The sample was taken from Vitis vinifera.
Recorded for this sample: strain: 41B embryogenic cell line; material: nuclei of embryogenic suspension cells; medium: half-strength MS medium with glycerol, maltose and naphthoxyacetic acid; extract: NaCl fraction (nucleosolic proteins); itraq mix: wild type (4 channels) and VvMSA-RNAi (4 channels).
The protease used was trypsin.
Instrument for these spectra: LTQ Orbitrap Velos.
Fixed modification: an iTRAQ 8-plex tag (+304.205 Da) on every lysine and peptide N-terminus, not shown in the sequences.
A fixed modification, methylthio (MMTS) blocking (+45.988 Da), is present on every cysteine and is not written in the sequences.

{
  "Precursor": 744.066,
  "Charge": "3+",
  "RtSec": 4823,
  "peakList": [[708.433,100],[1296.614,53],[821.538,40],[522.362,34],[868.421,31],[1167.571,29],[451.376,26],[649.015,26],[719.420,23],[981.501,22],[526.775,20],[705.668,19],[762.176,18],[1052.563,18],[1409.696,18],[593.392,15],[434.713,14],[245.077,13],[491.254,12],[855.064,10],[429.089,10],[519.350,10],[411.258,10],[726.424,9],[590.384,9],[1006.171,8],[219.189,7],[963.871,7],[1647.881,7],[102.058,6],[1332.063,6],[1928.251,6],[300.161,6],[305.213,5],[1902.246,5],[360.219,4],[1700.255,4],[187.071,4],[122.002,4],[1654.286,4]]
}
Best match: TIAECLADELIN[Deamidated]AAK
Confidence in the match: fairly confident
Mods: deamidation on N12
Explained intensity: 60%
Backbone bonds with an ion: 12 of 14
Measured neutral mass: 2229.176 Da
Annotation: [(522.362, "y2 +AK"), (593.392, "y3 +A"), (708.433, "y4 +N[Deamidated]"), (411.258, "y5(2+) +I"), (519.350, "b2 +TI"), (590.384, "b3 +A"), (719.420, "b4 +E"), (868.421, "b5 +C"), (981.501, "b6 +L"), (1052.563, "b7 +A"), (1167.571, "b8 +D"), (1296.614, "b9 +E"), (1409.696, "b10 +L"), (187.071, "int. AD"), (245.077, "int. DE"), (300.161, "int. LAD"), (102.058, "imm(E)"), (305.213, "cleaved tag")]